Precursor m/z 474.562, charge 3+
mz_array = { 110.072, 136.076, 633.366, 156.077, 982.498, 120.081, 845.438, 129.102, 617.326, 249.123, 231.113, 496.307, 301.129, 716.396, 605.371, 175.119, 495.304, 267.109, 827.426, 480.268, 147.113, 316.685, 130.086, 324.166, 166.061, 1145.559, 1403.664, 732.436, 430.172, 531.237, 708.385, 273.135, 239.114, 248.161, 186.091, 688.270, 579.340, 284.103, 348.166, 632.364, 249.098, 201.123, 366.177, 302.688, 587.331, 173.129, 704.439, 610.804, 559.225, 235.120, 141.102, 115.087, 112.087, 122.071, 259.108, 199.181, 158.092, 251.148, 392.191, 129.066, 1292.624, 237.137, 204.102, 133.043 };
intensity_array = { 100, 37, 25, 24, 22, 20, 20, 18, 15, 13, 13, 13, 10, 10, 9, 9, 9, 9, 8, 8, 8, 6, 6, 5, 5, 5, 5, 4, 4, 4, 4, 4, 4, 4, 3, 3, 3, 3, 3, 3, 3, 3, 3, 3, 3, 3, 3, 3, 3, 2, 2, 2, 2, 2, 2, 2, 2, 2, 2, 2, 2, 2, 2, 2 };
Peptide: EFYHEVHRPAH (99%)
Backbone bonds with an ion: 9 of 10
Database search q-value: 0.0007
Cleavage: one end was not made by the enzyme
Residues whose order the peaks leave open: P9-A10
Peak labels:
156.077  y1
324.166  y3
480.268  y4
617.326  y5
716.396  y6
845.438  y7
982.498  y8
1145.559  y9
1292.624  y10
827.426  y7-H2O
259.108  b2-H2O
559.225  b4-H2O
688.270  b5-H2O
249.123  a2
237.137  internal VH
239.114  internal HE-CO
249.098  internal HE-H2O
267.109  internal HE
273.135  internal YH-CO
301.129  internal YH
348.166  internal HEV-H2O
366.177  internal HEV
430.172  internal YHE
110.072  immonium H
112.087  immonium R-NH3
120.081  immonium F
136.076  immonium Y

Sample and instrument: Species listed for the study: Spodoptera frugiperda and Trichoplusia ni. Sample conditions: strain: Sf21; material: cells; extract: tryptic peptides, high pH reversed-phase prefractionated; method: MaxQuant Andromeda peak list, HCD FTMS. The sample was digested using trypsin. Multiply charged fragments may be listed at their singly charged m/z, since the data were charge-deconvoluted.